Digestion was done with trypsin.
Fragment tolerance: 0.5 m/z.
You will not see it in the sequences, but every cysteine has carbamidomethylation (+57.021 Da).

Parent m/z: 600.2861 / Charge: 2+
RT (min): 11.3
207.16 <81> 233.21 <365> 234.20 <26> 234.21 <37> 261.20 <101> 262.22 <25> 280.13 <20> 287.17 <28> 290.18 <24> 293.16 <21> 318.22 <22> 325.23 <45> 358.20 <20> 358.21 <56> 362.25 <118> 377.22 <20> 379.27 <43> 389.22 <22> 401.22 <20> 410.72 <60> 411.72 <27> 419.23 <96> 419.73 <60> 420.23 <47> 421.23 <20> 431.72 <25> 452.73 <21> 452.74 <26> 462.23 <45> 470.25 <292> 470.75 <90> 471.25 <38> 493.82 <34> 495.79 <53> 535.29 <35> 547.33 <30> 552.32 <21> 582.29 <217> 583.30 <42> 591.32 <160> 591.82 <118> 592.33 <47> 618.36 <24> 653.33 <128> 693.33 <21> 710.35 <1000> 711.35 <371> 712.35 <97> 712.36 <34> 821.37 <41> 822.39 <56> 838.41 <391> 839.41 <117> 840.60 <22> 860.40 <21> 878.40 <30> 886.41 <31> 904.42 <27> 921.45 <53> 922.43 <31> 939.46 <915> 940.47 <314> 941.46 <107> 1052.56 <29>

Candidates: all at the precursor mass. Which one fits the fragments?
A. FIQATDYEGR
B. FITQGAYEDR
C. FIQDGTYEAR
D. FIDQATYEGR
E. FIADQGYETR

FITQGAYEDR (B). Matched b and y ions by option: 6 for A, 14 for B, 5 for C, 5 for D and 5 for E.

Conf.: confident
Ions assigned: a_2 at 233.21; b_2 at 261.20; y_2 at 290.18; b_3 at 362.25; y_3-18 at 401.22; y_3 at 419.23; y_7^2+ at 419.73; a_4 at 462.23; y_8^2+ at 470.25; b_5 at 547.33; y_4 at 582.29; y_4 iso1 at 583.30; precursor-18^2+ at 591.32; b_6 at 618.36; y_5 at 653.33; y_6-17 at 693.33; y_6 at 710.35; y_6 iso1 at 711.35; y_7-17 at 821.37; y_7 at 838.41; y_7 iso1 at 839.41; y_8-18 at 921.45; y_8 at 939.46; y_8 iso1 at 940.47; y_9 at 1052.56